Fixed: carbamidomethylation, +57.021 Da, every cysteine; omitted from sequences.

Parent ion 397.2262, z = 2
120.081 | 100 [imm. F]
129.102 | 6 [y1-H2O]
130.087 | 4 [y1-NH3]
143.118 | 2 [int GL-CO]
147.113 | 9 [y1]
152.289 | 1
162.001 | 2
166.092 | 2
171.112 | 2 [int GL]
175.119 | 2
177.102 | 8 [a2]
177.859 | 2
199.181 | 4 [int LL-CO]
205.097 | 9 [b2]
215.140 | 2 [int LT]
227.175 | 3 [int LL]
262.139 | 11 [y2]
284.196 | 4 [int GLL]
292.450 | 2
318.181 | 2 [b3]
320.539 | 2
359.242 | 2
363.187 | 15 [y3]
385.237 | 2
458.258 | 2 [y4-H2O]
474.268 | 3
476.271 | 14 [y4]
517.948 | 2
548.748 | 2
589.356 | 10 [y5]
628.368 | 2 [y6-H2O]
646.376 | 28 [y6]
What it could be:
- FGLLTDK | confident, 99%
PTMs: none
Formula: C37H60N8O11
Monoisotopic mass: 792.4382 Da
Precursor mass error: -0.4 ppm
Bond coverage: 6 of 6
Source protein: NAD-dependent malic enzyme (maeA, Q8XAS9)
Observed mass: 792.438 Da
Order not shown by the fragments: none

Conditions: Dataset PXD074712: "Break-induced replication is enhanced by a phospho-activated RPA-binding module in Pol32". Organisms in this study: Escherichia coli and Saccharomyces cerevisiae. Sample conditions: material: recombinant Trx-Pol32 RBM (aa 248-264) fusion protein expressed in E. coli; treatment: in vitro kinase reaction with TAP-tagged Cdc7. The protein sample was treated with trypsin for digestion. Acquisition details: instrument Orbitrap Exploris 480, fragmentation HCD.